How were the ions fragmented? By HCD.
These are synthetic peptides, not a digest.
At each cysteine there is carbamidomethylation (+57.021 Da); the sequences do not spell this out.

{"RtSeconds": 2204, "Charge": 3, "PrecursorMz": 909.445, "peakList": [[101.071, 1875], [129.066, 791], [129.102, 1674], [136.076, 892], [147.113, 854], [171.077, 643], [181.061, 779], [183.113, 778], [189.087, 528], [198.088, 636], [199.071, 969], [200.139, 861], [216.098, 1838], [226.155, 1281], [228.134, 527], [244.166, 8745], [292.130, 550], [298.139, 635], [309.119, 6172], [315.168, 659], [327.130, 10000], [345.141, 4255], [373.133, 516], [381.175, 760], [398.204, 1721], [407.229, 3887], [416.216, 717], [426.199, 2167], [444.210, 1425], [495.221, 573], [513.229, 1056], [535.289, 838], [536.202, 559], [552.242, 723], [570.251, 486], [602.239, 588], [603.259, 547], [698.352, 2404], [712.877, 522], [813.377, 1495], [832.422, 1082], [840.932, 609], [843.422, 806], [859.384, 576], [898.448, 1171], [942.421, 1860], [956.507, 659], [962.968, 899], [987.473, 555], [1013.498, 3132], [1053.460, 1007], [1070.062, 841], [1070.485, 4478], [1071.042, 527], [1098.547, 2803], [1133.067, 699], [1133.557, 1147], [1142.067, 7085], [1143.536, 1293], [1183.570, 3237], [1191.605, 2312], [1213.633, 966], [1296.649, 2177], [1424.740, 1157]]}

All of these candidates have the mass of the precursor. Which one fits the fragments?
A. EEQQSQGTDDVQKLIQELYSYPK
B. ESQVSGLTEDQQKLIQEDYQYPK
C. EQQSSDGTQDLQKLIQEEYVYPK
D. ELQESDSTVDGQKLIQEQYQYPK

B
Counting the matched b and y ions gives 4 for A, 21 for B, 3 for C and 5 for D.

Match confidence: very high, 99%
Peak identities: 101.071 [Q immonium], 129.102 [y1-H2O], 136.076 [Y immonium], 147.113 [y1], 189.087 [a2], 198.088 [SQ-H2O internal], 199.071 [b2-H2O], 200.139 [QV-CO internal], 216.098 [SQ internal], 226.155 [y2-H2O], 228.134 [QV internal], 244.166 [y2], 292.130 [YQ internal], 315.168 [SQV internal], 327.130 [b3-H2O], 345.141 [b3], 373.133 [EDQ internal], 407.229 [y3], 416.216 [a4], 426.199 [b4-H2O], 444.210 [b4], 513.229 [b5-H2O], 535.289 [y4], 536.202 [QEDY internal], 552.242 [YQYP internal], 570.251 [b6-H2O], 698.352 [y5], 712.877 [y11++], 813.377 [y6], 832.422 [y13-NH3++], 840.932 [y13++], 898.448 [y14++], 942.421 [y7], 962.968 [y15++], 1013.498 [y16++], 1053.460 [y8-NH3], 1070.485 [y8], 1098.547 [y18++], 1133.067 [y19-H2O++], 1133.557 [y19-NH3++], 1142.067 [y19++], 1183.570 [y9], 1191.605 [y20++], 1296.649 [y10], 1424.740 [y11]